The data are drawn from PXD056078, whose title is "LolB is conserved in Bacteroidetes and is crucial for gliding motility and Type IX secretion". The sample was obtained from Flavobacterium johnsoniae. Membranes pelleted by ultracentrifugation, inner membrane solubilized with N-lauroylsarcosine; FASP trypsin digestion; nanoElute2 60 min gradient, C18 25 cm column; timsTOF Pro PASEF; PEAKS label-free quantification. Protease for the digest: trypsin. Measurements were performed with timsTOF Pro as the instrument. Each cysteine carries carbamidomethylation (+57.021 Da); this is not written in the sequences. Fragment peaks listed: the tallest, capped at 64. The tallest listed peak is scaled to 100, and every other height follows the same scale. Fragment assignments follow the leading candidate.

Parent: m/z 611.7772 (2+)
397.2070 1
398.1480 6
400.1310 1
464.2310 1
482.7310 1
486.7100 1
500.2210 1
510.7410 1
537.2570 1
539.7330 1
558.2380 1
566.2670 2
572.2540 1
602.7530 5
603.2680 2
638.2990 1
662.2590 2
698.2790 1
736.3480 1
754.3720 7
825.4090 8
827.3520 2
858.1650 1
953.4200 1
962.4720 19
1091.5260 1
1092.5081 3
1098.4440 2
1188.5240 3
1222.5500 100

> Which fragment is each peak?
y3 = 397.2070 | b3 = 398.1480 | y9-18^2 = 537.2570 | prec-17^2 = 603.2680 | y6 = 754.3720 | y7 = 825.4090 | y8 = 962.4720 | prec = 1222.5500

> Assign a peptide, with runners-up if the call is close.
MEHATQQYSK, near certain, 99%

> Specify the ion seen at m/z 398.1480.
At m/z 398.1480: b3, corresponding to the first 3 residues (MEH), charge 1+.

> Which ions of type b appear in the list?
b3.

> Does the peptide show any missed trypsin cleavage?
Zero missed sites.